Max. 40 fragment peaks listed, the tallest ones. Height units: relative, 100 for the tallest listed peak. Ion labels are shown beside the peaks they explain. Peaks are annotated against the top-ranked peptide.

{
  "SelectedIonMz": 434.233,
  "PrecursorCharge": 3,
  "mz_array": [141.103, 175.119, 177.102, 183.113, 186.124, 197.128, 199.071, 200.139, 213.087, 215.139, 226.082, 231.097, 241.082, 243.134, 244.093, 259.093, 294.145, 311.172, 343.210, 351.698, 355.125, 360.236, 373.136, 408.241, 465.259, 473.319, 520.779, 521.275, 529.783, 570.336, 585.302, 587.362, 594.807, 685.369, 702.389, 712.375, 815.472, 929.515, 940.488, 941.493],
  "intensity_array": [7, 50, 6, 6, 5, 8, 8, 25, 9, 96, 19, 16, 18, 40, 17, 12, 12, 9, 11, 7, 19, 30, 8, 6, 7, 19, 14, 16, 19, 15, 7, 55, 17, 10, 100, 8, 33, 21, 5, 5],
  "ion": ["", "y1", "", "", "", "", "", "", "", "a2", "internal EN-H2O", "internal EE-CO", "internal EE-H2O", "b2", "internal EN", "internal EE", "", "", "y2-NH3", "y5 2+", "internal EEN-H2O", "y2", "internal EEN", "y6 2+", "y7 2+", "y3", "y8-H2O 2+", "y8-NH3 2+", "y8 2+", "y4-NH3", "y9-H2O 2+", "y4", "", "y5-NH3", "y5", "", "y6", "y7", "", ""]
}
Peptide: LEENIDNIK(cam)R
Estimated confidence: 90%
Monoisotopic mass: 1299.6783 Da; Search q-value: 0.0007

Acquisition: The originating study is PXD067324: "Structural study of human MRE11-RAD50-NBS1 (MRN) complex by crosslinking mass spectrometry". Organism(s): Homo sapiens. Enzyme used for proteolysis: trypsin. Data acquired on Orbitrap Exploris 480. Peaks come from MaxQuant's processed lists, in which most multiply charged fragments are given as 1+.